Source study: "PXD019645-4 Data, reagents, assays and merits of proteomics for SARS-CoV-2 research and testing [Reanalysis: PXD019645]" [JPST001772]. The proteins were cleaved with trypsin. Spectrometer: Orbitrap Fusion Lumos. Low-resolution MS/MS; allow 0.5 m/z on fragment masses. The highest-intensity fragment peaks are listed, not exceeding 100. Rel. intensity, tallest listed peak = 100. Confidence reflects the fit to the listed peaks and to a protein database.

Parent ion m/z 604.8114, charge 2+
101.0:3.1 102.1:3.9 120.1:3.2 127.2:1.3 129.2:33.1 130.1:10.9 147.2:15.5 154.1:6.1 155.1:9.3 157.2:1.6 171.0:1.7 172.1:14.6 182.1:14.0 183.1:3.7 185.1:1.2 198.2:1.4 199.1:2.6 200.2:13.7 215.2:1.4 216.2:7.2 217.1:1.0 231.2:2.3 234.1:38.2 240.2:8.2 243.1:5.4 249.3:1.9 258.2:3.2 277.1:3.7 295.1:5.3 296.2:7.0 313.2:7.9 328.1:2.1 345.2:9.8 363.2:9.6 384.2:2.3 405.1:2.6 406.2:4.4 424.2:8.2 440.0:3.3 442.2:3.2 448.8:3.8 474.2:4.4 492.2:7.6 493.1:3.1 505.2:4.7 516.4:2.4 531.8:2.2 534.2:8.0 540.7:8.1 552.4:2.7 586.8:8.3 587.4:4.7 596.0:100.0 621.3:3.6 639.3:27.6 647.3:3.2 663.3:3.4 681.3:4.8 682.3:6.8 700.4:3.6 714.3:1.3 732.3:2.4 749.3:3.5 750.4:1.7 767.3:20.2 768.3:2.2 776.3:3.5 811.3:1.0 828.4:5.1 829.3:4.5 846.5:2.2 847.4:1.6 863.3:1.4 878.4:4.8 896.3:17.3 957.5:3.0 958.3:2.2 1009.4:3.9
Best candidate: QALEKFEESK 0.99
PTMs: none
Precursor error: -0.2 ppm
Neutral mass: 1207.608 Da
Labelled peaks:
a1	101.0
F immonium	120.1
y1-H2O	129.2
y1	147.2
a2	172.1
b2-H2O	182.1
b2	200.2
y2-H2O	216.2
y2	234.1
b3-H2O	295.1
b3-NH3	296.2
b3	313.2
y3-H2O	345.2
y3	363.2
y6 2+	384.2
b4-H2O	424.2
b4	442.2
y7 2+	448.8
y4-H2O	474.2
y4	492.2
y4 13C	493.1
y8 2+	505.2
y9 2+	540.7
b5-H2O	552.4
p-H2O 2+	596.0
y5-H2O	621.3
y5	639.3
b6-NH3	700.4
y6-H2O	749.3
y6	767.3
y6 13C	768.3
b7-H2O	828.4
b7	846.5
y7-H2O	878.4
y7	896.3
b8-H2O	957.5
b8-H2O 13C	958.3
y8	1009.4